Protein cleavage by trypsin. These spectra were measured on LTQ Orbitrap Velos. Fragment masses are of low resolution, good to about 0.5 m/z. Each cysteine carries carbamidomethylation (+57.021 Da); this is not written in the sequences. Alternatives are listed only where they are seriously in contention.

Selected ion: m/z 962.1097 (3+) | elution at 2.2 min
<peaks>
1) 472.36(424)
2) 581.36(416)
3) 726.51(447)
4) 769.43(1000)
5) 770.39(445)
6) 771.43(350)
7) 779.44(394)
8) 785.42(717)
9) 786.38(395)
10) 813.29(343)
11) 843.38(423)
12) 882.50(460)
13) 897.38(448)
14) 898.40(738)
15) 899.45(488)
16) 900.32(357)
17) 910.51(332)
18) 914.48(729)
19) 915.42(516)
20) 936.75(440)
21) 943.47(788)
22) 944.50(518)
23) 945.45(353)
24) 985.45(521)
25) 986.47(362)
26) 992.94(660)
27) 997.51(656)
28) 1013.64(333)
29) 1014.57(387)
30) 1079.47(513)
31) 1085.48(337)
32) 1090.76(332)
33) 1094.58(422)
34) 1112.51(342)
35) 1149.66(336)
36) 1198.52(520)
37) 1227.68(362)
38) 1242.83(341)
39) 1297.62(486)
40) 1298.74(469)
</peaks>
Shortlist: {"EGVITVEDGTGLEDELDVVEGM(diox)QFDR": 0.35, "none of these": 0.65}
Fragment ions:
<peaks>
1) 472.36(424) [unassigned]
2) 581.36(416) [unassigned]
3) 726.51(447) [unassigned]
4) 769.43(1000) [unassigned]
5) 770.39(445) [unassigned]
6) 771.43(350) [unassigned]
7) 779.44(394) [unassigned]
8) 785.42(717) [y6]
9) 786.38(395) [y6 M+1]
10) 813.29(343) [unassigned]
11) 843.38(423) [b8]
12) 882.50(460) [unassigned]
13) 897.38(448) [unassigned]
14) 898.40(738) [unassigned]
15) 899.45(488) [unassigned]
16) 900.32(357) [unassigned]
17) 910.51(332) [unassigned]
18) 914.48(729) [y7]
19) 915.42(516) [y7 M+1]
20) 936.75(440) [b18^2]
21) 943.47(788) [unassigned]
22) 944.50(518) [unassigned]
23) 945.45(353) [unassigned]
24) 985.45(521) [unassigned]
25) 986.47(362) [unassigned]
26) 992.94(660) [y17^2]
27) 997.51(656) [unassigned]
28) 1013.64(333) [y8]
29) 1014.57(387) [unassigned]
30) 1079.47(513) [unassigned]
31) 1085.48(337) [unassigned]
32) 1090.76(332) [unassigned]
33) 1094.58(422) [unassigned]
34) 1112.51(342) [y9]
35) 1149.66(336) [unassigned]
36) 1198.52(520) [unassigned]
37) 1227.68(362) [y10]
38) 1242.83(341) [unassigned]
39) 1297.62(486) [unassigned]
40) 1298.74(469) [unassigned]
</peaks>